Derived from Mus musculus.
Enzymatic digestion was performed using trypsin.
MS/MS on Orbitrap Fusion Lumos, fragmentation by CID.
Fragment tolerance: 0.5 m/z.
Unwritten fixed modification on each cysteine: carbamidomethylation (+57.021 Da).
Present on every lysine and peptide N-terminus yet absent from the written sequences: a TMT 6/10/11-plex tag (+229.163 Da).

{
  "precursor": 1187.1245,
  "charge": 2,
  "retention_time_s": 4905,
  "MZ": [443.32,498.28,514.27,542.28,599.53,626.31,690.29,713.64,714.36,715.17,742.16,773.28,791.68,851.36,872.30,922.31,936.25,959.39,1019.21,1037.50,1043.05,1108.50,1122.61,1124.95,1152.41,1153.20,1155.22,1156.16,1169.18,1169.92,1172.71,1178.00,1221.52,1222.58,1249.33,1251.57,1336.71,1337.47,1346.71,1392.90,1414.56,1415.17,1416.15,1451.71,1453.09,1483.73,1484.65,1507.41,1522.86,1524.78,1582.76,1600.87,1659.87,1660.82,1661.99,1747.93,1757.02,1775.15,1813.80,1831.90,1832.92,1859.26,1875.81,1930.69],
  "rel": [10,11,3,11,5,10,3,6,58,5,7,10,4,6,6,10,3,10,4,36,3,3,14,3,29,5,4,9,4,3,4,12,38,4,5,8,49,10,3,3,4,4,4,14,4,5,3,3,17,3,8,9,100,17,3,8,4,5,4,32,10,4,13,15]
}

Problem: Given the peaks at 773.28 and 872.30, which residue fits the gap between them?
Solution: Gap: 99.02 | Match: valine (V) | Residue mass: 99.07

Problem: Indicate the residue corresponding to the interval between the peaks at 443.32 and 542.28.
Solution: They sit 98.96 apart, and that matches valine (V) (residue mass 99.07).

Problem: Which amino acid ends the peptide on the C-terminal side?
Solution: Arginine, R.

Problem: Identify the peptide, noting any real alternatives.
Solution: NVVGDHADDVYSVFGAPILR
Confidence: very strong, 99%

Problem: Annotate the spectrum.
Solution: b2 (443.32); y4 (498.28); a3 (514.27); b3 (542.28); b4 (599.53); y6 (626.31); b5 (714.36); b5 M+1 (715.17); y7 (773.28); b6 (851.36); y8 (872.30); b7 (922.31); y9 (959.39); b8 (1037.50); y10 (1122.61); b9 (1152.41); prec-H2O(2+) (1178.00); y11 (1221.52); y11 M+1 (1222.58); b10 (1251.57); y12 (1336.71); b11 (1414.56); y13 (1451.71); b12-H2O (1483.73); y14 (1522.86); b13-H2O (1582.76); b13 (1600.87); y15 (1659.87); y15 M+1 (1660.82); b14 (1747.93); y17-H2O (1813.80); y17 (1831.90); y17 M+1 (1832.92); b16 (1875.81); y18 (1930.69)

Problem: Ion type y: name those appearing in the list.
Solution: y4, y6, y7, y8, y9, y10, y11, y12, y13, y14, y15, y17 and y18.

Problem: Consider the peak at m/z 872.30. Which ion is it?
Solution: That's y8 at m/z 872.30, in other words the last 8 residues (VFGAPILR), charge 1+.

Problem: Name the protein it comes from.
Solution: Carboxylesterase 1F (Ces1f, Q91WU0), residues 461 to 480.